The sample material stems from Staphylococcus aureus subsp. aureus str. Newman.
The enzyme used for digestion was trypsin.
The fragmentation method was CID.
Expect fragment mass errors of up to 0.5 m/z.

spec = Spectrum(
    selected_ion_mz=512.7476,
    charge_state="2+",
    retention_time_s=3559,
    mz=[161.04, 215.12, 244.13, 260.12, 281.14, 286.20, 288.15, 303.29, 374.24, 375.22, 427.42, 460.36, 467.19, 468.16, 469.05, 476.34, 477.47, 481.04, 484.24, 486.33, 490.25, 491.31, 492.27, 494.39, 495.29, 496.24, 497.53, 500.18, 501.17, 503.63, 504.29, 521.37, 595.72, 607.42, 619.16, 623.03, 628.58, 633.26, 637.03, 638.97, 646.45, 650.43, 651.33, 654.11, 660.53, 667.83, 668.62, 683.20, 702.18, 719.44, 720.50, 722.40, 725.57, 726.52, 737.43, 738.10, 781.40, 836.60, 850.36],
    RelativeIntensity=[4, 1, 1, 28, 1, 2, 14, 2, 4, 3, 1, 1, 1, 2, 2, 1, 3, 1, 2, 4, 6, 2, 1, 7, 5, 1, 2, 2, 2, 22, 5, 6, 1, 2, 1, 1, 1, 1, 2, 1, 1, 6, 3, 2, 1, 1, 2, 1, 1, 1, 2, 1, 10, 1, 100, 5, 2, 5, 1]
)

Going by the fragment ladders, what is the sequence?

A neutral mass of 1023.481 Da follows from the precursor at m/z 512.7476 with charge 2+.

From the C-terminus, the y series, with water plus one proton (19.018) as its origin:
y2 303.29: +284.27 = a mass that would fit F + H, or H + M(+15.99), or K/Q + R
y3 374.24: +70.95 = A
y4 521.37: +147.13 = F
y5 650.43: +129.06 = E
y6 737.43: +87.00 = S
y7 836.60: +99.17 = V
MH+ - last y ion: 187.89 = M with the terminal +57.02

Here is the b series, read from the N-terminus and starting from a proton (1.007):
b2 288.15: +287.14 = a mass that would fit M + R, or T + W
b3 375.22: +87.07 = S
b5 651.33: +276.11 = a mass that would fit E + F, or E + M(+15.99), or L/I + Y
How far from the last b ion to MH+ minus water? 355.15 = a gap (residues unknown)

The steps fix [Carbamidomethyl]-MVSEFA[gap 284.27], where a mass stands for residues that they leave open.

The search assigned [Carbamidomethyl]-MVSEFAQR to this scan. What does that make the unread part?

284.27: QR, 284.160 by calculation
Calculated mass 1023.481 Da; observed 1023.481 Da.

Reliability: probable
Fragment ions: 303.29: y2 | 374.24: y3 | 521.37: y4 | 650.43: y5 | 737.43: y6 | 836.60: y7 | 288.15: b2 | 375.22: b3 | 651.33: b5 | 286.20: y2-NH3 | 486.33: b4-H2O | 161.04: a1 | 260.12: a2 | 503.63: precursor-H2O 2+